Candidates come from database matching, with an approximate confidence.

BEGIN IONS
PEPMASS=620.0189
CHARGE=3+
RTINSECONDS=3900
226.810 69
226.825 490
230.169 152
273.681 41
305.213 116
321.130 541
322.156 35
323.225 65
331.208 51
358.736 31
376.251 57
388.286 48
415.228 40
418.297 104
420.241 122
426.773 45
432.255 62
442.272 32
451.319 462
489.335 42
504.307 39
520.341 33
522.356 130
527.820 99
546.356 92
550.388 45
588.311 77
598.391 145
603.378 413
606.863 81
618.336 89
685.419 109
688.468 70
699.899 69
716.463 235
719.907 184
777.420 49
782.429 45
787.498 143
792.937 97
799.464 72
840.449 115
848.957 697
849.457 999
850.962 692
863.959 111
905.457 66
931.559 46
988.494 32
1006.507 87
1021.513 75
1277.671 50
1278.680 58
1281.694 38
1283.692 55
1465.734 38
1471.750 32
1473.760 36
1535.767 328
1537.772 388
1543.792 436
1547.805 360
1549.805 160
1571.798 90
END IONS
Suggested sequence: (tmtpro)-DK(tmtpro)TTWWTGVR
Probability: 0.90
Chemical formula: C73[13C]14H134N18[15N]4O22
Monoisotopic mass: 1857.0394 Da
Explained intensity: 11%
Backbone bonds with an ion: 8 of 9
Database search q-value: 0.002
Residues the ladder does not order: V9-R10
Identified fragments: [(331.208, "y3"), (432.255, "y4"), (618.336, "y5"), (905.457, "y7"), (1006.507, "y8"), (719.907, "y9²⁺"), (420.241, "b1"), (426.773, "b2²⁺"), (527.820, "b4²⁺"), (792.937, "b8²⁺"), (415.228, "y4-NH3"), (988.494, "y8-H2O"), (305.213, "tag ion")]

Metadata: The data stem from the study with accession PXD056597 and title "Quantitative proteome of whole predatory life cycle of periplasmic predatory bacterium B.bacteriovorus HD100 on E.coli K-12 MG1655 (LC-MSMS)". Source species: Bdellovibrio bacteriovorus HD100. Conditions of this sample: strain: HD100 and K-12 MG1655; material: cell pellet; genotype: wild type; medium: Ca/HEPES buffer. Protease for the digest: trypsin. The mass spectrometer was Orbitrap Fusion Lumos.